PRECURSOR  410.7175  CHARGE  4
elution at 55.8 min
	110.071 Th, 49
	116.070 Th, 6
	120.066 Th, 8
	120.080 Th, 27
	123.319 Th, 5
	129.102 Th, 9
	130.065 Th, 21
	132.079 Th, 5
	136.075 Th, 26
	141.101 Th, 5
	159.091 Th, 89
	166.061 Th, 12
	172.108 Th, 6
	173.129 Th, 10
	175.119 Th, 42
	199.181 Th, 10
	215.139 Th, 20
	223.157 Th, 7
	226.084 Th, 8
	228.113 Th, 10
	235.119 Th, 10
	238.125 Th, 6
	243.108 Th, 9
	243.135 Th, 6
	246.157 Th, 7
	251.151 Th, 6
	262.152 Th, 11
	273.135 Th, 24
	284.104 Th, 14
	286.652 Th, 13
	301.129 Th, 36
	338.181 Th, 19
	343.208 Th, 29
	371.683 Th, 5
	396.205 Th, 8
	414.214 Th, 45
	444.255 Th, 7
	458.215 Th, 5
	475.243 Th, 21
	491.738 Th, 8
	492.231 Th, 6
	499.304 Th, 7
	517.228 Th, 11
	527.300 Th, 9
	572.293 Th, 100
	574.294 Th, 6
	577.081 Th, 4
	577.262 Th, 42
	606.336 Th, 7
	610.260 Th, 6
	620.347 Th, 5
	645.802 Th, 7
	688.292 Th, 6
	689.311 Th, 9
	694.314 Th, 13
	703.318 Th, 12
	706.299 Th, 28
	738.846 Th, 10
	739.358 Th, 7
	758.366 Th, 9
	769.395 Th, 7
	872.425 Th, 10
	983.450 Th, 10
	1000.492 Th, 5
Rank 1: LYHLIQNWPHYR
Posterior probability: 99%
PTMs: none; Elemental formula: C79H110N22O17; Precursor error: -0.6 ppm; Bonds covered: 9 of 11; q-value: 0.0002; Source protein: Peptidoglycan recognition protein 1 (PGLYRP1, O75594); Location: 183-194; Termini: one end was not made by the enzyme; Order not shown by the fragments: L1-H3
Peak assignments: 110.071 H immonium | 136.075 Y immonium | 159.091 W immonium | 175.119 y1 | 223.157 int HL-CO | 235.119 int PH | 238.125 y3 2+ | 243.108 int QN | 251.151 int HL | 273.135 int YH-CO | 286.652 y4 2+ | 301.129 int YH | 338.181 y2 | 396.205 b3-H2O | 414.214 b3 | 458.215 y3-NH3 | 475.243 y3 | 492.231 y7-NH3 2+ | 499.304 a4 | 527.300 b4 | 572.293 y4 | 758.366 y5 | 872.425 y6 | 983.450 y7-NH3 | 1000.492 y7

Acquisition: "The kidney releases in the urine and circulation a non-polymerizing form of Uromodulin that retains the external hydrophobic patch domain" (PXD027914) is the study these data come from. Sample origin: Homo sapiens. Sample details: material: urine; method: Orbitrap Exploris 480, FAIMS 3 compensation voltages, 180 min gradient. The proteins underwent trypsin digestion. Fragmentation by HCD.